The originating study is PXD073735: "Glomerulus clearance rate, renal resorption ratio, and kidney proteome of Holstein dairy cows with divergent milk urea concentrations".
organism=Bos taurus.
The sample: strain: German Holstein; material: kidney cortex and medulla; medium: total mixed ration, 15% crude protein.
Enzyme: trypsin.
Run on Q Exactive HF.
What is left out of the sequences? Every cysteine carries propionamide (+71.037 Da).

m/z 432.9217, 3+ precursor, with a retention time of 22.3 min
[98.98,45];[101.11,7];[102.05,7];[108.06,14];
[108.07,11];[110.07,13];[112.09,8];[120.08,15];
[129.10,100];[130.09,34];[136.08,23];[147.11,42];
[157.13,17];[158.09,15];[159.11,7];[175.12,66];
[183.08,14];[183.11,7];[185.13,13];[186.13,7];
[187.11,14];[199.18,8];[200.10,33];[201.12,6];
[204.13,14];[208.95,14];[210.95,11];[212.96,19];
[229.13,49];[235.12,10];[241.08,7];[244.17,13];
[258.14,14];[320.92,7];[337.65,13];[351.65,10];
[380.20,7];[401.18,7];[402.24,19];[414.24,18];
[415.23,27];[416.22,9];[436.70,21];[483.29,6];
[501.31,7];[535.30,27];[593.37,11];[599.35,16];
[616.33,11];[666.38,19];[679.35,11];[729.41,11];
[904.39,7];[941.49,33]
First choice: VKKPDLDVTGPK
P(correct): 0.99
Other candidates: none close
PTMs: none | Elemental formula: C58H101N15O18 | Mass error: -1.3 ppm | Cleavages seen: 9 of 11 | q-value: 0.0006 | Taxon: Bos taurus | Observed mass: 1295.743 Da | Order not shown by the fragments: P4-D5, T9-G10
Matched peaks: 101.11 is immonium K; 129.10 is y1-H2O; 130.09 is y1-NH3; 147.11 is y1; 244.17 is y2; 258.14 is VTG internal; 402.24 is y4; 501.31 is y5; 535.30 is y10++; 599.35 is y11++; 616.33 is y6; 729.41 is y7; 941.49 is y9